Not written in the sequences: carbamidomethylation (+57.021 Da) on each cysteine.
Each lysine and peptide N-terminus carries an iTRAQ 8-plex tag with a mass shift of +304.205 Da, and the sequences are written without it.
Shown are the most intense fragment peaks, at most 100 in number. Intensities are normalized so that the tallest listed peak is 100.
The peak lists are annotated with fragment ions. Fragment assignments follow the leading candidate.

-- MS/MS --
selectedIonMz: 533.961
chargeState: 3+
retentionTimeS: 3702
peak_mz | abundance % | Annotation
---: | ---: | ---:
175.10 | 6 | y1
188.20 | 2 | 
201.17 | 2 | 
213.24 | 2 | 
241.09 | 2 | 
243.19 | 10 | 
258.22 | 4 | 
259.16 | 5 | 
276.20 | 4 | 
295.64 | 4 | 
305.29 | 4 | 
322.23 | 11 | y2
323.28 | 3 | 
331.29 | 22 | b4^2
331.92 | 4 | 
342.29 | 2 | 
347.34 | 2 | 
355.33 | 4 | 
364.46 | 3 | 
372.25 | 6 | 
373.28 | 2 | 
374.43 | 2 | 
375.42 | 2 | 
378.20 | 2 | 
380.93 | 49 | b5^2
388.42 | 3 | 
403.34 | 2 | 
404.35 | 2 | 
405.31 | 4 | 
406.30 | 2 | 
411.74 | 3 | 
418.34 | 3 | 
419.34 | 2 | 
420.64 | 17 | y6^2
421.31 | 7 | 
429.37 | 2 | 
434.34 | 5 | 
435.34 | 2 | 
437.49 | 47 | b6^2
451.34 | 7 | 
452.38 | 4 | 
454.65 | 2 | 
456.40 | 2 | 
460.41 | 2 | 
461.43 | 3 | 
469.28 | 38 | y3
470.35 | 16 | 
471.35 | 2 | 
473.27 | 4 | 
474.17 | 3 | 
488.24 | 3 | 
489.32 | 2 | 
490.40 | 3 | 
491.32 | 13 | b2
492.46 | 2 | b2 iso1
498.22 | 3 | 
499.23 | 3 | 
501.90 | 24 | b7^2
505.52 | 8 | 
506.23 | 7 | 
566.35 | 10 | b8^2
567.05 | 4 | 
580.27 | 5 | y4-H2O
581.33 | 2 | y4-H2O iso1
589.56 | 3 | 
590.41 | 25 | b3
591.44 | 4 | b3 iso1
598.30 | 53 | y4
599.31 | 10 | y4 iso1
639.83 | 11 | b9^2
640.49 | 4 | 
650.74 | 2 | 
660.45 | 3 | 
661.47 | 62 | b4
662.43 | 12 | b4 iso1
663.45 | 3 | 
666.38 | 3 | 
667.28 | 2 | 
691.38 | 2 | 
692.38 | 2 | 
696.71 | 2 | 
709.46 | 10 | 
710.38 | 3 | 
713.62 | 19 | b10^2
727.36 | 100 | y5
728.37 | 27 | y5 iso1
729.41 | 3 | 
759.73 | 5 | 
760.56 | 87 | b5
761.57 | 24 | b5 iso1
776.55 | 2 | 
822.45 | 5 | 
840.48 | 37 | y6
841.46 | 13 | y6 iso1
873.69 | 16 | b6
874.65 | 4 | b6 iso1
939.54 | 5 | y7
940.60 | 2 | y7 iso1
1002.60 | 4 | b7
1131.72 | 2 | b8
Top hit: SVVAVLEEFM[Oxidation]R
ID confidence: very strong
Competing matches: -
Mods: oxidation on M10
Monoisotopic mass: 1598.8645 Da
Share of listed intensity explained: 76%
Backbone bonds with an ion: 9 of 10
Source protein: Similar to human chromosome 17 open reading frame 75 (C10h17orf75, D3ZEJ9)

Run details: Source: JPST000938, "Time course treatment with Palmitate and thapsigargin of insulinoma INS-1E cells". The sample was sourced from Rattus rattus. Enzyme used for proteolysis: trypsin. Instrument: LTQ Orbitrap Velos; fragmentation: CID. MS2 resolution: low (0.5 m/z tolerance).